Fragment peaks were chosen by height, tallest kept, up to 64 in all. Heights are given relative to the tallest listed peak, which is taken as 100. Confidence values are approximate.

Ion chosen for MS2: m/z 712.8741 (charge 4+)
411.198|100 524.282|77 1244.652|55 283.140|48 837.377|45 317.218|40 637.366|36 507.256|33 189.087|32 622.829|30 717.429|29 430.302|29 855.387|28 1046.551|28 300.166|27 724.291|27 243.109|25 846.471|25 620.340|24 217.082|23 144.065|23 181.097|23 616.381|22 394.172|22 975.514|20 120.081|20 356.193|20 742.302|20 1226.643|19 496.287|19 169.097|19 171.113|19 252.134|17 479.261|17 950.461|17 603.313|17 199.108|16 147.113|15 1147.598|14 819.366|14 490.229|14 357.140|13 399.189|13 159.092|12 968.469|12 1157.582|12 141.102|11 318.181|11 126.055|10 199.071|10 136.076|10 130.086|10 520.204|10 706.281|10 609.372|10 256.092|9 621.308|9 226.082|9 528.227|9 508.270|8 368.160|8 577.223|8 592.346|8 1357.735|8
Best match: DTGTYGFLLPANQIIPTAEETWLGLK (99%)
Elemental formula: C132H202N30O40
Monoisotopic mass: 2847.4695 Da
Matched intensity: 78%
Backbone bonds with an ion: 15 of 25
Protein's organism: Homo sapiens
Measured neutral mass: 2847.467 Da
Peak assignments: Imm-F 120.081 | y(1)-NH3 130.086 | Imm-Y 136.076 | internal PA-CO 141.102 | y(1) 147.113 | Imm-W 159.092 | internal PA 169.097 | internal LG 171.113 | internal PT-H2O 181.097 | a(2) 189.087 | b(2)-H2O 199.071 | internal PT 199.108 | b(2) 217.082 | internal NQ 243.109 | b(3)-H2O 256.092 | internal PAN 283.140 | y(3) 317.218 | internal GFL 318.181 | internal NQI 356.193 | b(4)-H2O 357.140 | internal YGF 368.160 | internal PTAE 399.189 | internal PANQ 411.198 | y(4) 430.302 | b(5)-H2O 520.204 | internal PANQI 524.282 | internal PTAEE 528.227 | b(6)-H2O 577.223 | y(5) 616.381 | y(11)^2 622.829 | internal PANQII 637.366 | y(6) 717.429 | b(7)-H2O 724.291 | b(7) 742.302 | b(8)-H2O 837.377 | y(7) 846.471 | b(8) 855.387 | b(9)-H2O 950.461 | b(9) 968.469 | y(8) 975.514 | y(9) 1046.551 | y(10) 1147.598 | y(11)-H2O 1226.643 | y(11) 1244.652 | y(12) 1357.735

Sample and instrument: Derived from Homo sapiens. The proteins had been digested by trypsin. For these spectra the fragmentation method was HCD.